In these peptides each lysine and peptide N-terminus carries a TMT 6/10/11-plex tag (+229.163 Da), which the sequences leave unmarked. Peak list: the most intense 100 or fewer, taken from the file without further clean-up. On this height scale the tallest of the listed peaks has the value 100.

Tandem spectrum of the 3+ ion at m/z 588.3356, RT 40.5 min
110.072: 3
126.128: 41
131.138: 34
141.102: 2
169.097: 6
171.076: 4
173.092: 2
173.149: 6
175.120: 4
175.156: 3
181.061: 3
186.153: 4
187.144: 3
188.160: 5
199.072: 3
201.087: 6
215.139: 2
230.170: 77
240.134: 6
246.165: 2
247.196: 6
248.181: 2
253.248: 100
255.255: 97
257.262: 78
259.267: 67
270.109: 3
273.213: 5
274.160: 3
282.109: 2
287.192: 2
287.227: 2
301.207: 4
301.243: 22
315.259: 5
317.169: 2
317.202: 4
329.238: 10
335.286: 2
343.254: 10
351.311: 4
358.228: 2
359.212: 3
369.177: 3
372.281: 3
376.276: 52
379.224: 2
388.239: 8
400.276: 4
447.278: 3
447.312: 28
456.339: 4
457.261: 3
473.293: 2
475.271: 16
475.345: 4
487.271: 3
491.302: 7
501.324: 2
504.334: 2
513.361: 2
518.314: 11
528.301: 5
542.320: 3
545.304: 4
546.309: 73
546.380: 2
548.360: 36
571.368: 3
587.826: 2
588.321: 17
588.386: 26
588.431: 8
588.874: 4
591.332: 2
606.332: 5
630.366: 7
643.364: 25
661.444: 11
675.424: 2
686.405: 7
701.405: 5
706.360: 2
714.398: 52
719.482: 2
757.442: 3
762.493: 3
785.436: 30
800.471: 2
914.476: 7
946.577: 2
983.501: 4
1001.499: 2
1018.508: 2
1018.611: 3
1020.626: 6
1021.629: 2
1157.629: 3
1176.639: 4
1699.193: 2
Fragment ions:
  376.276 y1+ +K
  447.312 y2+ +A
  548.360 y3+ +T
  661.444 y4+ +L
  762.493 y5+ +T
  301.207 b1+ +A
  388.239 b2+ +S
  475.271 b3+ +S
  546.309 b4+ +A
  643.364 b5+ +P
  714.398 b6+ +A
  785.436 b7+ +A
  914.476 b8+ +E
  457.261 b3-H2O+
  528.301 b4-H2O+
  983.501 b9-H2O+
  273.213 a1+
  447.278 a3+
  518.314 a4+
  686.405 a6+
  757.442 a7+
  240.134 int(APA)
  369.177 int(PAAE)
  230.170 tag ion
  126.128 reporter ion
  131.138 reporter ion
Candidate: ASSAPAAESTLTAK
Assignment confidence: confident, 99%
Modifications: only the fixed ones; Matched intensity: 46%; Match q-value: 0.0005; Protein match: Ornithine carbamoyltransferase, chloroplastic (ARGF, Q43814); Protein positions: 54-67; Observed mass: 1761.985 Da; Order not fixed by the main ion series: none

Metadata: The biological source of the sample is Lathyrus oleraceus subsp. oleraceus. Recorded for this sample: material: seed protein isolate. Digestion of the proteins employed trypsin. Which instrument? Q Exactive.